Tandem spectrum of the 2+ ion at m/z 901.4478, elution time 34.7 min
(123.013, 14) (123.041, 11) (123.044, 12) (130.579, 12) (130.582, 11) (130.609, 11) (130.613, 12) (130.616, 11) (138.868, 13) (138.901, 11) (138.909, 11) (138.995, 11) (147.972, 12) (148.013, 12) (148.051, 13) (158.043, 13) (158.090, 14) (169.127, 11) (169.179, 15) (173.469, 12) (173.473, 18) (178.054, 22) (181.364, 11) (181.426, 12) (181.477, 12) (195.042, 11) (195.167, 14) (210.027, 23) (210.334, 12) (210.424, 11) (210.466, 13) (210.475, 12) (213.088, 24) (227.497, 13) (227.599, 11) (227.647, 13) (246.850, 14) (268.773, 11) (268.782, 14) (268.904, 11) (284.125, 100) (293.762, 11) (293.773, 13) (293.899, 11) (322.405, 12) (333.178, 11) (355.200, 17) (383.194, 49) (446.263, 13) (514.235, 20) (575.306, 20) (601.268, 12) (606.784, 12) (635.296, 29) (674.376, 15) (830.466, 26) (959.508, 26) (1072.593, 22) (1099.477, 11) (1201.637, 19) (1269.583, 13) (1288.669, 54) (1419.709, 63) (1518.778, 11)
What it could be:
- DPAVMSEIEGVVELGEK	near certain
Mods: none | Calculated monoisotopic mass: 1800.8815 Da | Error: -0.3 ppm | Intensity explained: 45% | Bonds covered: 12 of 16 | Protein: DNA-directed RNA polymerase subunit beta' (rpoC, Q1Q127) | Protein positions: 1128-1144 | Organism: Kuenenia stuttgartiensis | Precursor neutral mass: 1800.881 Da | Residues the ladder does not order: D1-P2, G10-V11, G15-K17
Fragment annotation: 213.088 is b_2 | 284.125 is b_3 | 333.178 is y_3 | 355.200 is a_4 | 383.194 is b_4 | 446.263 is y_4 | 514.235 is b_5 | 575.306 is y_5 | 601.268 is b_6 | 674.376 is y_6 | 830.466 is y_8 | 959.508 is y_9 | 1072.593 is y_10 | 1201.637 is y_11 | 1288.669 is y_12 | 1419.709 is y_13 | 1518.778 is y_14

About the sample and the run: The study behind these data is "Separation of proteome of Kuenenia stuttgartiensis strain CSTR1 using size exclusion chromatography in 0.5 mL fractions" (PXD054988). Source species: Candidatus Kuenenia stuttgartensis. Sample details: run type: fraction series; strain: CSTR1; material: cell extract; extract: size exclusion fraction F4 (0.5 mL); fraction: F4. Digestion enzyme: trypsin. Peptides were fragmented with HCD and the spectra were recorded on Orbitrap Fusion.